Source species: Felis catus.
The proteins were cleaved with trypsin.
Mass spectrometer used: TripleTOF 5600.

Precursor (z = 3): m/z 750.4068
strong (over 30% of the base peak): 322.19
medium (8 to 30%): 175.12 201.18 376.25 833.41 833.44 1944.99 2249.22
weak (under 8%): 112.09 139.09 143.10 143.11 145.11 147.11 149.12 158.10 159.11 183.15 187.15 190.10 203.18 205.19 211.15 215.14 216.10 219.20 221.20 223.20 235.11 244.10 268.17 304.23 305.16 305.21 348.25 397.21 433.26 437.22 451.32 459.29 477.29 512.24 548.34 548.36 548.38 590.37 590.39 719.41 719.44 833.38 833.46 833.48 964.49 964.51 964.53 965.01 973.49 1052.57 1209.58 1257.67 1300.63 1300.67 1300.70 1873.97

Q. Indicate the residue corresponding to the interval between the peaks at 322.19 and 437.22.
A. The gap is 115.03, which matches aspartate (D), residue mass 115.03.

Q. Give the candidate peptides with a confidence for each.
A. (itraq8)-ATLENVTNLRPLGEDFR - near certain, 99%

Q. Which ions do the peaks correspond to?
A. 158.10: y1-NH3, 175.12: y1, 211.15: internal-PL, 215.14: internal-TL, 268.17: internal-PLG, 305.16: y2-NH3, 305.21: intact tag, 322.19: y2, 348.25: a1, 376.25: b1, 397.21: internal-PLGE, 437.22: y3, 459.29: b2-H2O, 477.29: b2, 512.24: internal-PLGED, 590.39: b3, 719.41: b4, 833.41: y7, 833.46: b5, 833.48: b13-H2O 2+, 964.53: b15 2+, 1300.67: y11-NH3, 1873.97: y16, 2249.22: prec

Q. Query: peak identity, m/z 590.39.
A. It is b3 at m/z 590.39: the first 3 residues (ATL), charge 1+.